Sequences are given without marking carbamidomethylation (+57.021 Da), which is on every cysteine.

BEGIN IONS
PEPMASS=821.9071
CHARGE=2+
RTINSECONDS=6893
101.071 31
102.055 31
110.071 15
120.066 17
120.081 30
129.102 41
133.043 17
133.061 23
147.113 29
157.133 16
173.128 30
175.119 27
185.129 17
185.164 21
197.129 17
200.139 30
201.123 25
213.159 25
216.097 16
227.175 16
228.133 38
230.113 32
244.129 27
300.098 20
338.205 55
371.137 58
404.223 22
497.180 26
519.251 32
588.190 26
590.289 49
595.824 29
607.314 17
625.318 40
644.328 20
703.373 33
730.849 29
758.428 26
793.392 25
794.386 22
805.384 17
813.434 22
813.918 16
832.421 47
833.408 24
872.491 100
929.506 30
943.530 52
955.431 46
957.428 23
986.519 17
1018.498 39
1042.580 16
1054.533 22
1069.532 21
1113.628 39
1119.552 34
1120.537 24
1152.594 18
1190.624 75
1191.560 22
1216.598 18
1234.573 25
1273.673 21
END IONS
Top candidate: [Gln->pyro-Glu]-QLLADTWEIADQTR
Estimated confidence: 99%
Elemental formula: C72H111N19O25
Calculated monoisotopic mass: 1641.7999 Da
Precursor error: -0.1 ppm
Matched intensity: 29%
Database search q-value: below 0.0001
Measured neutral mass: 1641.800 Da
Peak identities: 175.12: y1 | 404.22: y3 | 519.25: y4 | 590.29: y5 | 703.37: y6 | 832.42: y7 | 1018.50: y8 | 1119.55: y9 | 1234.57: y10 | 338.21: b3 | 625.32: b6 | 607.31: b6-H2O | 793.39: b7-H2O | 794.39: b7-NH3 | 197.13: a2 | 101.07: imm. Q | 102.06: imm. E

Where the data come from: Digestion: trypsin. Instrument = Orbitrap Exploris 480; fragmentation = HCD.